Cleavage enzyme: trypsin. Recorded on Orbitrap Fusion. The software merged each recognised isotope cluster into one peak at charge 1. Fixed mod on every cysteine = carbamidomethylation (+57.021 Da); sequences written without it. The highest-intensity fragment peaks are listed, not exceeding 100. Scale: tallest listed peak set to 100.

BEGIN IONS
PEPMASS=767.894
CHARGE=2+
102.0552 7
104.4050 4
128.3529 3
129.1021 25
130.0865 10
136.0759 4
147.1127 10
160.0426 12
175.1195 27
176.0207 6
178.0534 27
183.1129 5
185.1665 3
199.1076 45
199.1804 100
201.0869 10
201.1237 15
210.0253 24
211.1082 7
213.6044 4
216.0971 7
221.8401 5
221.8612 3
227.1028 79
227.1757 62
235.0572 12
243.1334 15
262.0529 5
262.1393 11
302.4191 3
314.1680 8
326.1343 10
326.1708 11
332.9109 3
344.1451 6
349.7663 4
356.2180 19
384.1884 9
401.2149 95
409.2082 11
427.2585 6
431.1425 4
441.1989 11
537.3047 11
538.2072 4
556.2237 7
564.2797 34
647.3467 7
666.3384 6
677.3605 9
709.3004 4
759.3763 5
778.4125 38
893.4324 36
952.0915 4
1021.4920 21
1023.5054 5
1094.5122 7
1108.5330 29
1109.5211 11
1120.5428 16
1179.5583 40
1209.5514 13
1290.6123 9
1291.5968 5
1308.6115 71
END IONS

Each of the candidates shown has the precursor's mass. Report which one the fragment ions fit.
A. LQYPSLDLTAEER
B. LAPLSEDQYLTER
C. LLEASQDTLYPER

The answer is C.

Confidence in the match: near certain, 99%
Marked peaks: {"a2": 199.1804, "y3": 401.2149, "int(PE)": 227.1028, "y11": 1308.6115, "b2": 227.1757, "int(PE-CO)": 199.1076, "y10": 1179.5583, "y6": 778.4125, "y7": 893.4324, "y4": 564.2797, "y9": 1108.5330, "y1": 175.1195, "y8": 1021.4920, "b3": 356.2180, "int(LE)": 243.1334, "int(EA)": 201.0869, "y3-NH3": 384.1884, "y11-H2O": 1290.6123, "y5": 677.3605, "immonium E": 102.0552, "int(SQ)": 216.0971, "b4": 427.2585, "precursor-NH3(2+)": 759.3763, "y11-NH3": 1291.5968, "immonium Y": 136.0759}